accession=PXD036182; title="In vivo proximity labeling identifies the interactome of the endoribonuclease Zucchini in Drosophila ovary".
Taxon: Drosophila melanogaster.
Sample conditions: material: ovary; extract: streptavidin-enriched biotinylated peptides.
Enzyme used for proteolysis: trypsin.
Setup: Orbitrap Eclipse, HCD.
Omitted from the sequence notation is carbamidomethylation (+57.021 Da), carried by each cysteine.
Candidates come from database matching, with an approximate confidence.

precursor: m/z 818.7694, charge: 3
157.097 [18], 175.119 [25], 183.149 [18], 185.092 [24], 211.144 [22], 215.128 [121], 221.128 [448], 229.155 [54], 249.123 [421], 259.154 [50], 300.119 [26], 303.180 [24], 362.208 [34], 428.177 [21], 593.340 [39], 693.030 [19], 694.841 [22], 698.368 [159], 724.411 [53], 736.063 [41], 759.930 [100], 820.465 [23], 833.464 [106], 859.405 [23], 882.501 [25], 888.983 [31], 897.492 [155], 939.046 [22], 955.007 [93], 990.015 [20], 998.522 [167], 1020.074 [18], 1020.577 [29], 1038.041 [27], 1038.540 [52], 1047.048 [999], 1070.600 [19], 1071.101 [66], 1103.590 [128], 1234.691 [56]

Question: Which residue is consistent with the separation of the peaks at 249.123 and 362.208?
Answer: Between the peaks lies a gap of 113.085, matching leucine or isoleucine (L/I), for which the residue mass is 113.084.

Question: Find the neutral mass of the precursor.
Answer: Using (m/z − 1.00728) × 3, the mass is 2453.286 Da.

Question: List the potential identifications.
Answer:
1. TFLPSDQFAGRPFGLNIALAYR (99%)

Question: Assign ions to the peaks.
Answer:
y1 175.119
y5 593.340
y7 820.465
y11 1234.691
y13²⁺ 724.411
y14²⁺ 759.930
y15²⁺ 833.464
y16²⁺ 897.492
y17²⁺ 955.007
y18²⁺ 998.522
y19²⁺ 1047.048
y19³⁺ 698.368
y20²⁺ 1103.590
y20³⁺ 736.063
b2 249.123
b3 362.208
y16-NH3²⁺ 888.983
y18-NH3²⁺ 990.015
y19-H2O²⁺ 1038.041
y19-NH3²⁺ 1038.540
a2 221.128
int. PS-CO 157.097
int. LP-CO 183.149
int. PS 185.092
int. LP 211.144
int. PSD 300.119
int. PSDQ 428.177